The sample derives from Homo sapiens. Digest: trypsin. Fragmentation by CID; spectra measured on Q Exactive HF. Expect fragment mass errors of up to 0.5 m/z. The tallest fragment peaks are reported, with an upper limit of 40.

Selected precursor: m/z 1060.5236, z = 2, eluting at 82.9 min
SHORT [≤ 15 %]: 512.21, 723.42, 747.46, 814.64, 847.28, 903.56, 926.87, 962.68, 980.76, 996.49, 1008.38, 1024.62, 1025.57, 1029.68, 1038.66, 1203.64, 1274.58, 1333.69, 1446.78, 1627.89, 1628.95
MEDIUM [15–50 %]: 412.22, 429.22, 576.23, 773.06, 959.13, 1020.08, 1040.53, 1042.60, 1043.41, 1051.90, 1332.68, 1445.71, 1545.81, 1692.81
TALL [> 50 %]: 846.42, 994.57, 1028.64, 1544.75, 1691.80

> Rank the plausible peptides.
  [TMTpro]-QEGQVGHYELVM[Oxidation]PQAN (prob. 99%)

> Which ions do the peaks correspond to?
429.22  y4
576.23  y5 +M[Oxidation]
1274.58  y11
747.46  b4
846.42  b5 +V
903.56  b6 +G
1040.53  b7 +H
1203.64  b8 +Y
1332.68  b9 +E
1445.71  b10 +L
723.42  b10 2+
1544.75  b11 +V
773.06  b11 2+
1691.80  b12 +M[Oxidation]
959.13  b14 2+ +PQ
994.57  b15 2+ +A
412.22  y4-NH3
847.28  b5 13C
1333.69  b9 13C
1446.78  b10 13C
1545.81  b11 13C
1692.81  b12 13C